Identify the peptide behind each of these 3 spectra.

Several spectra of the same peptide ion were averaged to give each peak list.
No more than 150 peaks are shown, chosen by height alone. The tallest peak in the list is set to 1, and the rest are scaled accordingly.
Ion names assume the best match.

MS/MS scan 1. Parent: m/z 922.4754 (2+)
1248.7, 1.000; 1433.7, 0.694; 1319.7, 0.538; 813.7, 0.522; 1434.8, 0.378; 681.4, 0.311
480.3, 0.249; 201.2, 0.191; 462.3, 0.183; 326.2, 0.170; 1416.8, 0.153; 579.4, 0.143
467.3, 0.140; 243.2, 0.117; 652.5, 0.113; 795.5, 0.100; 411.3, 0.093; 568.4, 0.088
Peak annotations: 681.4 [y5+]; 1248.7 [y10+]; 1319.7 [y11+ +A]; 1433.7 [y12+ +N]; 201.2 [b2+ +SL]; 411.3 [b4+ +PL]; 1416.8 [y12-NH3+]; 813.7 [y14-H2O++]; 579.4 [b6-NH3+]; 568.4 [a6+]; 1434.8 [y12+ iso1]
Assignment: SLPLNATPQQLEEEFK, 0.90
Calculated monoisotopic mass: 1842.9363 Da
Order not fixed by the main ion series: S1-L2, P3-L4, T7-L11, E12-K16

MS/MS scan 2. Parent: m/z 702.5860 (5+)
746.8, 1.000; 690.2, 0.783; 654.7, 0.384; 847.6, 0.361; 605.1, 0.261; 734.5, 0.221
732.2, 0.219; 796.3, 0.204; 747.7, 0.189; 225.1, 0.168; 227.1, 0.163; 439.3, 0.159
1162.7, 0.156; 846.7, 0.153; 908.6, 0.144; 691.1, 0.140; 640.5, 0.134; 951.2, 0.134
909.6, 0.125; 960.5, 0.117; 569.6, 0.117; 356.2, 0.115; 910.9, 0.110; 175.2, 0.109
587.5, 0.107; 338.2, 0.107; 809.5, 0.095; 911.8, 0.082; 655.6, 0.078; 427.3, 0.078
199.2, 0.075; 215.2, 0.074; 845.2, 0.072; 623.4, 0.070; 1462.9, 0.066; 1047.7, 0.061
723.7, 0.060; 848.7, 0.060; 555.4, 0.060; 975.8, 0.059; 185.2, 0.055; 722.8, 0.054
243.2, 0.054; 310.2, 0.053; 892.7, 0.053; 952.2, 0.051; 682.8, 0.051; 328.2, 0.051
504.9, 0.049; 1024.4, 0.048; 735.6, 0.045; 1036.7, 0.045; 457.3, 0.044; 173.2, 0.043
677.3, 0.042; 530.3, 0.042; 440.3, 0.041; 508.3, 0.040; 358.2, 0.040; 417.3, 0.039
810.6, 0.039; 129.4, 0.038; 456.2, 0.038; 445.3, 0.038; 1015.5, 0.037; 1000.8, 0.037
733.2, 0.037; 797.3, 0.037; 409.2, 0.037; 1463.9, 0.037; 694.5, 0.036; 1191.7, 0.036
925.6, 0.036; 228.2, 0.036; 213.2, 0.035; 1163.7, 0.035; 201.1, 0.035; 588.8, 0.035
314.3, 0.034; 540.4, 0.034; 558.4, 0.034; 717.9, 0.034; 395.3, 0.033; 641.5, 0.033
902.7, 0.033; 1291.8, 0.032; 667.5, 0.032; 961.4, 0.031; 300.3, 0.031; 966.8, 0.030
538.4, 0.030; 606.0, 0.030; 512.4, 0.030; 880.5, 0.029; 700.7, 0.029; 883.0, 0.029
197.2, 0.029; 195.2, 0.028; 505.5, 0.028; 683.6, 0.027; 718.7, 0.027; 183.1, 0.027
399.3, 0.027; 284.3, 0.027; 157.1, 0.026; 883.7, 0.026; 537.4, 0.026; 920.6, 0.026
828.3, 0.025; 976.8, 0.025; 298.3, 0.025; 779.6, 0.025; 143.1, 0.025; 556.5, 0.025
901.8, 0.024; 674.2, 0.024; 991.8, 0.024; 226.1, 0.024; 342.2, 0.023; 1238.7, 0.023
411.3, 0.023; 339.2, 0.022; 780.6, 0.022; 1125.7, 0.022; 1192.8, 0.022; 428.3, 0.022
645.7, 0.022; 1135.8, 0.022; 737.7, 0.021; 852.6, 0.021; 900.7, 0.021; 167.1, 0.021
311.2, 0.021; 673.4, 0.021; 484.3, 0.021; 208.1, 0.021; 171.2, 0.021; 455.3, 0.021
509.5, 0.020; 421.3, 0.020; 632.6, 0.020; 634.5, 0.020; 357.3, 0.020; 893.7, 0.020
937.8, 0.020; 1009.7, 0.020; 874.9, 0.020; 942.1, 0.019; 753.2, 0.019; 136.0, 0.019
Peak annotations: 175.2 [y1+ +R]; 640.5 [y6+]; 569.6 [y10++]; 605.1 [y11++ +A]; 654.7 [y12++ +V]; 690.2 [y13++ +A]; 746.8 [y14++ +L]; 846.7 [y16++ +TV]; 910.9 [y17++ +E]; 225.1 [b2+ +SH]; 338.2 [b3+ +L]; 395.3 [b4+ +G]; 508.3 [b5+ +L]; 694.5 [b7+ +DA]; 809.5 [b8+ +D]; 908.6 [b9+ +V]; 1036.7 [b10+ +K]; 1462.9 [b14+]; 732.2 [b14++]; 960.5 [b18++]; 439.3 [y4-NH3+]; 951.2 [b18-H2O++]; 197.2 [a2+]; 796.3 [y15++ or y7+]; 440.3 [y4-NH3+ iso1]; 641.5 [y6+ iso1]; 810.6 [b8+ iso1]; 1463.9 [b14+ iso1]
Assignment: SHLGLDADVKPETVPEETVLAVAEVLRPSPALR, 0.99
Calculated monoisotopic mass: 3507.8937 Da
Order not fixed by the main ion series: S1-H2, D6-A7, P11-V14, P15-E16, E24-R27, P28-L32

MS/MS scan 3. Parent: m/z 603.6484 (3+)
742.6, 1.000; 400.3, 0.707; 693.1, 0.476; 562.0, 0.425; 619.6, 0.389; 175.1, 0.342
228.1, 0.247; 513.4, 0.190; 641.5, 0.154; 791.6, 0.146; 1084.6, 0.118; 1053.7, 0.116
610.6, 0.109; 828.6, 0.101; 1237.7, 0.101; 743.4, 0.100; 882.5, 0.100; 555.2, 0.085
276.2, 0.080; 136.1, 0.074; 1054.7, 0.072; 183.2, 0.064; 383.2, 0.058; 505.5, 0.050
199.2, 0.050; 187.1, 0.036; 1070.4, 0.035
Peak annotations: 175.1 [y1+ +R]; 400.3 [y3+ +PK]; 513.4 [y4+ +I]; 641.5 [y5+ +K]; 1053.7 [y9+]; 610.6 [y10++ +S[Phospho]]; 791.6 [y13++ +VFD]; 228.1 [b2+ +VK]; 383.2 [y3-NH3+]; 562.0 [y10-H3PO4++]; 1237.7 [y11-H3PO4+]; 619.6 [y11-H3PO4++]; 693.1 [y12-H3PO4++]; 1070.4 [b10-H3PO4+]; 1054.7 [y9+ iso1]
Assignment: VKVFDS[Phospho]PEGEKIPKR, 0.99
Calculated monoisotopic mass: 1807.9234 Da
Order not fixed by the main ion series: V1-K2, V3-D5, P7-E10, P13-K14

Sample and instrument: Taxon: Zea mays. Fragmentation mode: HCD. Low-resolution MS/MS; allow 0.5 m/z on fragment masses.